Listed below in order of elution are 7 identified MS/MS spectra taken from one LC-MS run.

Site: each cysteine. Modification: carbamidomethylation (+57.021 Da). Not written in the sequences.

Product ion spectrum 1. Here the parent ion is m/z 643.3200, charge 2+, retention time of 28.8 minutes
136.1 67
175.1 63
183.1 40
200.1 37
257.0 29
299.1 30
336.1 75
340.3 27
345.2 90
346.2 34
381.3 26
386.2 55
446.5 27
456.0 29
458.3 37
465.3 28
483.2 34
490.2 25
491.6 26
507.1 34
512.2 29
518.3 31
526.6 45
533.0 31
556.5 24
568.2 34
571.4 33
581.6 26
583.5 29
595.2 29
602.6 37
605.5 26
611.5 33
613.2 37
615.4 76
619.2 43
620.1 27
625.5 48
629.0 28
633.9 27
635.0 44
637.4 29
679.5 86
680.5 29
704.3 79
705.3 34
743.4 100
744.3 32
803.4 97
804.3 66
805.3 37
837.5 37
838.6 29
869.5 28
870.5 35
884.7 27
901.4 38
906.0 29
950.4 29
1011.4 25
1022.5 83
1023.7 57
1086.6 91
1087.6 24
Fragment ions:
  175.1 y1
  183.1 b2-NH3
  200.1 b2
  386.2 y3
  743.4 y6
  744.3 y6 M+1
  901.4 y8
  1011.4 y9-H2O
  1086.6 y10
  1087.6 y10 M+1
Rank 1: AQGQGTPLM[+15.9949]PNR
Assignment confidence: 99%
Also possible: none
Chemical formula: C52H88N18O18S; Intensity explained: 19%

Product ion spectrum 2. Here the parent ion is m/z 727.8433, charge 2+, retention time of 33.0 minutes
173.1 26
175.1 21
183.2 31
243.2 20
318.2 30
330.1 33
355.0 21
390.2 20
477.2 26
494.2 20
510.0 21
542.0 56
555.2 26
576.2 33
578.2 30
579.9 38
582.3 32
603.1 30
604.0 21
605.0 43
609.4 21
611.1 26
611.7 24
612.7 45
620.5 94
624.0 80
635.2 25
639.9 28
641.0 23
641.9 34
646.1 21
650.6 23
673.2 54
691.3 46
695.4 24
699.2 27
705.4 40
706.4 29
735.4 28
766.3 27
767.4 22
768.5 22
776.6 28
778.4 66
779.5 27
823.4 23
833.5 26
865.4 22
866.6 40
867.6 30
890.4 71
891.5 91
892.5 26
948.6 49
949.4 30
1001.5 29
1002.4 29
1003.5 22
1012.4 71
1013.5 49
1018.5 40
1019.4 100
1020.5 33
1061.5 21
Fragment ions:
  173.1 a2
  175.1 y1
  330.1 b3
  390.2 y4
  477.2 y5
  578.2 y6
  691.3 y7
  778.4 y8
  779.5 y8 M+1
  1012.4 y10
  1013.5 y10 M+1
Rank 1: EAEISM[+15.9949]SLTSGASR
Assignment confidence: 90%
Also possible: none
Chemical formula: C57H99N17O25S; Intensity explained: 18%

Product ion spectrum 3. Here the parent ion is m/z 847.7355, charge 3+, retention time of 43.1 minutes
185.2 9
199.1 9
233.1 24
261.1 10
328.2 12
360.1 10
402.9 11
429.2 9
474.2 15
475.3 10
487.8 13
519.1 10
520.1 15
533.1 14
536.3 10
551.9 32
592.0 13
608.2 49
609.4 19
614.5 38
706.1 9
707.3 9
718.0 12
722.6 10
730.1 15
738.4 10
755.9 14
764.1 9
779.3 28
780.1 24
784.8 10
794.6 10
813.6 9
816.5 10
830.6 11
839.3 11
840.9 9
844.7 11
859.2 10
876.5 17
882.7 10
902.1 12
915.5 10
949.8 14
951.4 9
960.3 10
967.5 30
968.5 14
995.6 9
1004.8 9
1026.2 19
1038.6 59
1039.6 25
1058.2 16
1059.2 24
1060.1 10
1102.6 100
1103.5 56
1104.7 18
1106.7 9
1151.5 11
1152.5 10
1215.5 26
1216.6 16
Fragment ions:
  233.1 a2
  261.1 b2
  536.3 b4
  551.9 y9^2+
  608.2 y10^2+
  614.5 y5
  738.4 b6
  876.5 y7
  960.3 y16^2+
  967.5 b8
  968.5 b8 M+1
  1102.6 y9
  1103.5 y9 M+1
Rank 1: FLQM[+15.9949]SDDNPYVIPEM[+15.9949]DPTLRK
Assignment confidence: 99%
Also possible: none
Chemical formula: C111H173N27O37S2; Intensity explained: 36%

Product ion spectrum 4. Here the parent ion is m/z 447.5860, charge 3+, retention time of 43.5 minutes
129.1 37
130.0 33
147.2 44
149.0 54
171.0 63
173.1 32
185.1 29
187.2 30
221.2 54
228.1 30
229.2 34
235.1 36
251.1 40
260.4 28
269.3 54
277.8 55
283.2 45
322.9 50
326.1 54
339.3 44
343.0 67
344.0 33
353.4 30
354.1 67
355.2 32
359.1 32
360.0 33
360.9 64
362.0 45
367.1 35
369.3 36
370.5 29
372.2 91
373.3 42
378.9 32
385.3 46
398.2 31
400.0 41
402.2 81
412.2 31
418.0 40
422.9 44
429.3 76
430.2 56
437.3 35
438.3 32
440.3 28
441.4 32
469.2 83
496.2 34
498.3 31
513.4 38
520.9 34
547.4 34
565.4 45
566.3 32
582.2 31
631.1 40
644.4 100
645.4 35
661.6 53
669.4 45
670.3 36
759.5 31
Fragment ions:
  147.2 y1
  173.1 b2
  260.4 y2
  322.9 y6^2+
  372.2 b4
  441.4 b9^2+
  469.2 b5
  520.9 y10^2+
  547.4 y5
  644.4 y6
  645.4 y6 M+1
  759.5 y7
Rank 1: DGKAPIDPSSLIK
Assignment confidence: 99%
Also possible: none
Chemical formula: C59H101N15O20; Intensity explained: 21%

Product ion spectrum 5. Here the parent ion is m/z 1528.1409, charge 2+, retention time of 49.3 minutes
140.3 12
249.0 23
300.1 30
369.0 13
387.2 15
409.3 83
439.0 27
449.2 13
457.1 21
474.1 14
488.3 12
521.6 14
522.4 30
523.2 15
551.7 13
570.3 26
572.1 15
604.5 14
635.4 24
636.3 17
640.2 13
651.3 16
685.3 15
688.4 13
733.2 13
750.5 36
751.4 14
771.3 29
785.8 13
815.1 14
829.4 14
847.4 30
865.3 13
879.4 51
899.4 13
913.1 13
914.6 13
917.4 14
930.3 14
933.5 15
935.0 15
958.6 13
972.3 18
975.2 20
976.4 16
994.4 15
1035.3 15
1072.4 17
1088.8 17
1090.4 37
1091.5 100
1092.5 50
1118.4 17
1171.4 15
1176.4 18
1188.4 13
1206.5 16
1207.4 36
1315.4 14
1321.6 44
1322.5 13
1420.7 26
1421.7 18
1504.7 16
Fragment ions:
  300.1 a3
  387.2 a4
  409.3 y3
  522.4 y4
  635.4 y5
  750.5 y6
  751.4 y6 M+1
  829.4 b8-H2O
  847.4 b8
  879.4 y7
  994.4 y8
  1091.5 y9
  1092.5 y9 M+1
  1188.4 b11-NH3
  1206.5 y10
  1321.6 y11
  1322.5 y11 M+1
  1420.7 y12
  1421.7 y12 M+1
Rank 1: TEPSDSTEDDQDWEVDDPDEDIIYVK
Assignment confidence: 90%
Also possible: none
Chemical formula: C129H187N29O57; Intensity explained: 45%

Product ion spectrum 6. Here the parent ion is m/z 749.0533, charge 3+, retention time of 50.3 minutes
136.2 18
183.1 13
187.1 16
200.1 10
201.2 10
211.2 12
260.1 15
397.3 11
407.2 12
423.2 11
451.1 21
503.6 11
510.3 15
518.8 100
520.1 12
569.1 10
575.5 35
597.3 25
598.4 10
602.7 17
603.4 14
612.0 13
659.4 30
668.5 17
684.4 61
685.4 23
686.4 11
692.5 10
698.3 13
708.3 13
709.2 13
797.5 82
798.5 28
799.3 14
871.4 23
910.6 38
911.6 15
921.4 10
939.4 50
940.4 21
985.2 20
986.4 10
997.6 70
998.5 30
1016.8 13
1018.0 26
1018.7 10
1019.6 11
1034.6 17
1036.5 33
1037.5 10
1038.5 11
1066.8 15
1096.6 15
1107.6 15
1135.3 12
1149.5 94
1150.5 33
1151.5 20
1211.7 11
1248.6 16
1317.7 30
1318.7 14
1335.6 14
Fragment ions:
  136.2 immonium Y
  183.1 a2
  211.2 b2
  260.1 y2
  423.2 y3
  510.3 y4
  575.5 b9^2+
  597.3 y5
  598.4 y5 M+1
  659.4 b11-H2O^2+
  668.5 b11^2+
  684.4 y6
  685.4 y6 M+1
  708.3 b6
  797.5 y7
  798.5 y7 M+1
  871.4 b7
  910.6 y8
  911.6 y8 M+1
  997.6 y9
  998.5 y9 M+1
  1018.0 y17^2+
  1034.6 b8
  1066.8 y18^2+
  1096.6 y10
  1149.5 b9
  1150.5 b9 M+1
  1211.7 y11
  1248.6 b10
  1335.6 b11
Rank 1: LPPREDYYDVSLLSSSYLK
Assignment confidence: 99%
Also possible: none
Chemical formula: C103H157N23O33; Intensity explained: 58%

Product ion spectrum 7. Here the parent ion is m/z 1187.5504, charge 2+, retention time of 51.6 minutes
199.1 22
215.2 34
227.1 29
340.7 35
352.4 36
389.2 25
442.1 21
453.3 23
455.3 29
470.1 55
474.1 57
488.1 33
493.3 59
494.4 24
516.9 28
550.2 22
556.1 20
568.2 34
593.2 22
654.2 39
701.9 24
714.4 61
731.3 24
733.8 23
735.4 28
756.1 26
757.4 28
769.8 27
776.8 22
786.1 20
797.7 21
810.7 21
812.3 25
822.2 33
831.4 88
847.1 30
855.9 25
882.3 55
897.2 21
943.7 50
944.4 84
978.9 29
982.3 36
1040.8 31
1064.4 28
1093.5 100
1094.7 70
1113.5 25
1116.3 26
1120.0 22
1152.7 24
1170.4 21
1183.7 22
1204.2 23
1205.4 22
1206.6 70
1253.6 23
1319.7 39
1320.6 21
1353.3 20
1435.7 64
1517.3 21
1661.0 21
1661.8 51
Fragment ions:
  215.2 b2
  470.1 b5-H2O
  488.1 b5
  493.3 y5
  494.4 y5 M+1
  714.4 b7
  735.4 y7
  831.4 y15^2+
  944.4 y17^2+
  1093.5 y10
  1094.7 y10 M+1
  1206.6 y11
  1319.7 y12
  1320.6 y12 M+1
  1661.0 y15
Rank 1: VDASDPEPEDLIDDQLEAAGFK
Assignment confidence: 90%
Also possible: none
Chemical formula: C102H156N24O41; Intensity explained: 36%; Protein's organism: Arabidopsis thaliana

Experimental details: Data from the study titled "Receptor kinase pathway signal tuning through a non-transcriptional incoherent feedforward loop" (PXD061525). Sample organism: Arabidopsis thaliana. The study asks how CLE45 peptide signalling through the receptor kinase BAM3 regulates its downstream effector MAKR5 in Arabidopsis vascular development. MAKR5-GFP was immunoprecipitated from wild-type or bam3-2 backgrounds after mock or CLE45 treatment in three experiments (roots, seedlings, VISUAL-assay cotyledons). Interactors and MAKR5 phosphorylation were analysed by LC-MS/MS. Experimental condition: treatment: CLE45 peptide; material: roots; dose: 20 nM; time: 3 h treatment; extract: anti-GFP immunoprecipitate, gel lane 15-250 kDa. Protease: trypsin. Note that the instrument was Orbitrap Fusion. Fragments were measured at unit resolution, so match them within 0.5 m/z.